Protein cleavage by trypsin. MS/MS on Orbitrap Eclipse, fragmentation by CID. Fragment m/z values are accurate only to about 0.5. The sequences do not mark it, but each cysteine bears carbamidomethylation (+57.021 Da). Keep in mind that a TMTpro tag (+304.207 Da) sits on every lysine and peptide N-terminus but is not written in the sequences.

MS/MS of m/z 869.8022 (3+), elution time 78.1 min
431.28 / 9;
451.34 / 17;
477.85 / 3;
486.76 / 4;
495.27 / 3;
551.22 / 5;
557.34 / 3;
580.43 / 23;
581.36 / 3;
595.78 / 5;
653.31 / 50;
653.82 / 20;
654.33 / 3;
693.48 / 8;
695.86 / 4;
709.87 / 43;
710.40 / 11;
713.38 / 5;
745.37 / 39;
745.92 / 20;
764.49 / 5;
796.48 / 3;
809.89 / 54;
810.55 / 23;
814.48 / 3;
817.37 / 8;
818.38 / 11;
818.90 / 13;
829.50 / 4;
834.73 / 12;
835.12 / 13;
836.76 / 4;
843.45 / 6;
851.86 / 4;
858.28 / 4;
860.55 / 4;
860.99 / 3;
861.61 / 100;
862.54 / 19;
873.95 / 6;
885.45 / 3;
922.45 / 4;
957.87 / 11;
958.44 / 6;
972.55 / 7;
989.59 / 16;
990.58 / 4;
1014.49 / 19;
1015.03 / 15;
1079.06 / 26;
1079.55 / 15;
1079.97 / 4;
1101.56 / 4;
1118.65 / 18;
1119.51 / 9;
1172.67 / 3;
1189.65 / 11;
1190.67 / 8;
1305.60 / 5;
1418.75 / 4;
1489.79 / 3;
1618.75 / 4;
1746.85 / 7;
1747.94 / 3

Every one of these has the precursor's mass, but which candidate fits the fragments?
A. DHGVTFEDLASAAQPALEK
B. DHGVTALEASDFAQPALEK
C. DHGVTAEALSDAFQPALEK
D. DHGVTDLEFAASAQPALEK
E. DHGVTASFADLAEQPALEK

E

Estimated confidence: 99%
Assigned peaks: 861.61: y5; 809.89: b13^2+; 653.31: b10^2+; 709.87: b11^2+ or y10^2+; 745.37: b12^2+ or y11^2+; 1079.06: b18^2+; 580.43: y2; 1014.49: b17^2+; 862.54: y5 13C; 1118.65: y7; 451.34: y1; 989.59: y6; 818.90: y12^2+; 1189.65: y8; 957.87: b16^2+; 431.28: y5^2+; 693.48: y3; 972.55: b7; 1746.85: b14; 843.45: y5-H2O; 873.95: b14^2+; 713.38: b4; 764.49: y4; 595.78: b9^2+; 1305.60: b10; 990.58: y6 13C; 922.45: b15^2+; 1418.75: b11; 486.76: b7^2+; 1618.75: b13; 581.36: y2 13C; 885.45: b6; 495.27: y6^2+; 557.34: b2; 1489.79: b12; 1747.94: b14 13C; 814.48: b5; 796.48: b5-H2O